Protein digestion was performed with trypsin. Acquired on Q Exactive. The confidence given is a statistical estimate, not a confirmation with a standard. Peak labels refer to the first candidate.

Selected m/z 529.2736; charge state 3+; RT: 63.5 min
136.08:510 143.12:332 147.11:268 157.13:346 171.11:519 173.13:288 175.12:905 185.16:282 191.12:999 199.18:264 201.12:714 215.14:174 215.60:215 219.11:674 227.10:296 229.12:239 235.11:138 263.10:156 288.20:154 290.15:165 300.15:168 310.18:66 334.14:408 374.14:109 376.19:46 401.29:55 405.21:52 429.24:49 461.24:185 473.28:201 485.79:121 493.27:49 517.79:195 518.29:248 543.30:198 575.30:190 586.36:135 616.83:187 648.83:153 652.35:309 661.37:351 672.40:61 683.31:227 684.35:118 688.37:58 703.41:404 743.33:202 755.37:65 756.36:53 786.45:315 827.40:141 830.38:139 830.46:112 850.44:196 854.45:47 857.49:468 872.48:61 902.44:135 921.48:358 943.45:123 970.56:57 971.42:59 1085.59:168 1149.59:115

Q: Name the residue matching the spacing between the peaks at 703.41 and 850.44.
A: The difference is 147.03, which corresponds to methionine (M) with oxidation, residue mass 147.04.

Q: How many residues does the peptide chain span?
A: Its length is 14 residues.

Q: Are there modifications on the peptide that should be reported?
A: Yes, the peptide bears oxidation on M8.

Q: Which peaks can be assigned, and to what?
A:
175.12 → y1
405.21 → y3
518.29 → y4
703.41 → y6
850.44 → y7
921.48 → y8
461.24 → y8²⁺
517.79 → y9²⁺
1149.59 → y10
575.30 → y10²⁺
648.83 → y11²⁺
684.35 → y12²⁺
219.11 → b2
290.15 → b3
786.45 → y7-CH4SO
857.49 → y8-CH4SO
429.24 → y8-CH4SO²⁺
970.56 → y9-CH4SO
485.79 → y9-CH4SO²⁺
1085.59 → y10-CH4SO
543.30 → y10-CH4SO²⁺
616.83 → y11-CH4SO²⁺
652.35 → y12-CH4SO²⁺
191.12 → a2
300.15 → int(DIA)
334.14 → int(AFD)
376.19 → int(FDI)

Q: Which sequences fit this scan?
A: FAAFDIAM[Oxidation]GKLTER
ID confidence: very high
Close rivals: -